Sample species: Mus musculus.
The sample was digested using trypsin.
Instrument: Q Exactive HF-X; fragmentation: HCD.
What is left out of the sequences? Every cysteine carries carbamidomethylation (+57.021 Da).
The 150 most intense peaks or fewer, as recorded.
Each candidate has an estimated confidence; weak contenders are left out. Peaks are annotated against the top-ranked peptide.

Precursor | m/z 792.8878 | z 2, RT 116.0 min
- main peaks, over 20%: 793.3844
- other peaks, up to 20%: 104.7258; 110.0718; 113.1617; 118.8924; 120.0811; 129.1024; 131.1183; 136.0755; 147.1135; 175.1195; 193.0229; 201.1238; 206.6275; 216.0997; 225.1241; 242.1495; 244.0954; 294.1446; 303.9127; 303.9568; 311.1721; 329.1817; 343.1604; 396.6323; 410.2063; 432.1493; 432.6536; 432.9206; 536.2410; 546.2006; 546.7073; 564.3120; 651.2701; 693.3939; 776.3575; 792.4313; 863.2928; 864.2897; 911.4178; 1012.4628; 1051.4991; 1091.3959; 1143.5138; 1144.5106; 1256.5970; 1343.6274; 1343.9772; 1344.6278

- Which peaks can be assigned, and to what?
  147.1135 is y1 | 536.2410 is y4 | 651.2701 is y5 | 911.4178 is y7 | 1012.4628 is y8 | 1143.5138 is y9 | 1256.5970 is y10 | 1343.6274 is y11 | 242.1495 is b2 | 329.1817 is b3 | 129.1024 is y1-18 | 225.1241 is b2-17 | 311.1721 is b3-18 | 201.1238 is int. SI | 216.0997 is int. QS | 120.0811 is imm. F | 1144.5106 is y9 isotope | 1344.6278 is y11 isotope

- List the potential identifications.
  LQSIMTFLDEMEK
Estimated confidence: secure, 99%

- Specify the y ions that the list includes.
  y1, y4, y5, y7, y8, y9, y10 and y11.

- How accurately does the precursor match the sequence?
  The calculated value is m/z 792.8860, and the resulting error is +2.2 ppm.